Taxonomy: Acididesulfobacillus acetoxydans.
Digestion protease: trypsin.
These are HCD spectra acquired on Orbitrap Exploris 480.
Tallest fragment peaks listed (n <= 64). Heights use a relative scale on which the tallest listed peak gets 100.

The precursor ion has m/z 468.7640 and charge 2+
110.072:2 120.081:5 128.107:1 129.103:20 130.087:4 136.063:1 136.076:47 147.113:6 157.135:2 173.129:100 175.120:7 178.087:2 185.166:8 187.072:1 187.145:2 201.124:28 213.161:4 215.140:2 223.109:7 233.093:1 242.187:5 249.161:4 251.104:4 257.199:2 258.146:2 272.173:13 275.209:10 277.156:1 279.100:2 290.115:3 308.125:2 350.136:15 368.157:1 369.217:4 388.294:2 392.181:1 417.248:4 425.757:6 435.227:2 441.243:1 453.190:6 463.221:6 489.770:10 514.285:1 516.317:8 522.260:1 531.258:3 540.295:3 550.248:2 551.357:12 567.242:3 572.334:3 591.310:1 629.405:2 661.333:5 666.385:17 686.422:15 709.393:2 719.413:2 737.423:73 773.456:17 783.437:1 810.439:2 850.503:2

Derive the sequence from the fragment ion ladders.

Given a precursor m/z of 468.7640 and a charge of 2+, the neutral mass equals 935.513 Da.

From the C-terminus, the y series, with water plus one proton (19.018) as its origin:
y1 175.120: +156.102 = R
y3 417.248: +242.128 = a gap that may be E + L/I, or K + N (this step gives no order)
y4 516.317: +99.069 = V
y5 629.405: +113.088 = L/I
y6 686.422: +57.017 = G
y7 773.456: +87.034 = S
Subtract the last y ion from the whole peptide (MH+): 163.06 = Y

b series (read from the N-terminus; start 1.007, a proton):
b2 251.104: +250.097 = a gap that may be C + F, or S + Y (this step gives no order)
b3 308.125: +57.021 = G

Partial sequence: YSGLV[242.128 Da]R. L is written for L/I.

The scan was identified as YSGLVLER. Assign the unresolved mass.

LE accounts for the 242.128 gap (calc. 242.127).
Calculated mass 935.508 Da; observed 935.513 Da.

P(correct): 99%
Annotated peaks: y1 at 175.12, y3 at 417.25, y4 at 516.32, y5 at 629.41, y6 at 686.42, y7 at 773.46, b2 at 251.10, b3 at 308.13, b2-H2O at 233.09, b3-H2O at 290.12, a2 at 223.11, internal SGL at 258.15, immonium Y at 136.08